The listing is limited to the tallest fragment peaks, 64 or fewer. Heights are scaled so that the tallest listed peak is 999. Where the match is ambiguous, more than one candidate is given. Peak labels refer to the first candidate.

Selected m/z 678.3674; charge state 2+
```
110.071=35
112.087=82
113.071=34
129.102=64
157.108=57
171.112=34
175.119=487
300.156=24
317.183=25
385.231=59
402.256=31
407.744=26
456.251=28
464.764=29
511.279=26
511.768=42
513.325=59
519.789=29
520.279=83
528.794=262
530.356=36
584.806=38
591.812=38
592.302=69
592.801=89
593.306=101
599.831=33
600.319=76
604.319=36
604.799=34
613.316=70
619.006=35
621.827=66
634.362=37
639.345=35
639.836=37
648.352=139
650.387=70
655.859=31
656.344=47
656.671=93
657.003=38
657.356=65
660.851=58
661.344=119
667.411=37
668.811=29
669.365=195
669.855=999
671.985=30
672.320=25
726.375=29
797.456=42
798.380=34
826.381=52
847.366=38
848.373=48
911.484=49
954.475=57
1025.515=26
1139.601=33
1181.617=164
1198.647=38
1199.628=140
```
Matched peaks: 175.12 is y1+ +R | 402.26 is y3+ +AR | 530.36 is y4+ +K | 667.41 is y5+ +H | 407.74 is y6++ +F | 464.76 is y7++ +N | 528.79 is y8++ +Q | 621.83 is y10++ +GE | 171.11 is b2+ +LG | 300.16 is b3+ +E | 826.38 is b7+ | 954.48 is b8+ +K | 1025.52 is b9+ +A | 1181.62 is b10+ +R | 157.11 is y1-H2O+ | 385.23 is y3-NH3+ | 513.33 is y4-NH3+ | 650.39 is y5-NH3+ | 797.46 is y6-NH3+ | 911.48 is y7-NH3+ | 456.25 is y7-NH3++ | 520.28 is y8-NH3++ | 584.81 is y9-NH3++ | 613.32 is y10-NH3++ | 669.37 is prec-H2O++ | 669.86 is prec-NH3++ | 110.07 is Imm-H | 112.09 is Imm-R-NH3
Hits:
* LGEQNFHKARR, firm
Mods: none
Explained intensity: 63%
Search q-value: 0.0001
Protein match: Collagen alpha-2(VI) chain (COL6A2, P12110)
Residues: 844-854
Protein's organism: Homo sapiens
Residues whose order the peaks leave open: none

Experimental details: organism=Homo sapiens. The sample: material: healthy skin; clinical group: healthy volunteer. Cleaved with trypsin. MS instrument: Q Exactive | fragmentation: HCD.